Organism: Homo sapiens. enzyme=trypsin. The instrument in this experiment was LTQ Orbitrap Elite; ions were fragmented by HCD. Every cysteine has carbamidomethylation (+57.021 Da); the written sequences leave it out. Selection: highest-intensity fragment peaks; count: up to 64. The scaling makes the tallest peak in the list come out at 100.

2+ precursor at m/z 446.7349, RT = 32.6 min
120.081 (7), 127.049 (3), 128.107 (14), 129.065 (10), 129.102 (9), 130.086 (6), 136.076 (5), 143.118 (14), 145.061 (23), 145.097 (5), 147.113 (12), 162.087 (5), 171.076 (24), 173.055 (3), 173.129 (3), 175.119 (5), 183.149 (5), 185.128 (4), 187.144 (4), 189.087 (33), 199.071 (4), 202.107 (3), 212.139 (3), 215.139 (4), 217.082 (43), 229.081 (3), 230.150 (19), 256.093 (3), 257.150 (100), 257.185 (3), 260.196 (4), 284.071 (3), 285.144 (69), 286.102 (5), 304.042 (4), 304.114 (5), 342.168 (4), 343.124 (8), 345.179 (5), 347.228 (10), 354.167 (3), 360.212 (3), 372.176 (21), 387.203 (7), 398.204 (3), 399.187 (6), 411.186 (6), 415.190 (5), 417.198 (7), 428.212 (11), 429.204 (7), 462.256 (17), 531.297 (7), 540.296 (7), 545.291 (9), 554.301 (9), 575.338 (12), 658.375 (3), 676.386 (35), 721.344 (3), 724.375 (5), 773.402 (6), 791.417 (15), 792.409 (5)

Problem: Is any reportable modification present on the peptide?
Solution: No, there is none to report.

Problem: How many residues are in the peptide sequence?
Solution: 8 residues in total.

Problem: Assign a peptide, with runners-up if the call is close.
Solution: TDTLDSIK
ID confidence: very strong, 99%

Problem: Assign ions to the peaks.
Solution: y_1-H2O (129.102), y_1-NH3 (130.086), y_1 (147.113), a_2 (189.087), b_2-H2O (199.071), b_2 (217.082), y_2 (260.196), y_3 (347.228), y_7-H2O++ (387.203), int. TLDS (417.198), y_4 (462.256), y_5 (575.338), y_6-H2O (658.375), y_6 (676.386), y_7-H2O (773.402), y_7 (791.417)

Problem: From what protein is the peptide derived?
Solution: Carbonic anhydrase 13 (CA13, Q8N1Q1), residues 162 to 169.

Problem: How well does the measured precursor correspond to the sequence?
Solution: Error in ppm: +0.4 (calculated m/z 446.7347).

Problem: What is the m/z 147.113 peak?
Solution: The ion observed at m/z 147.113 is y_1. It represents the last residue (K), charge 1+.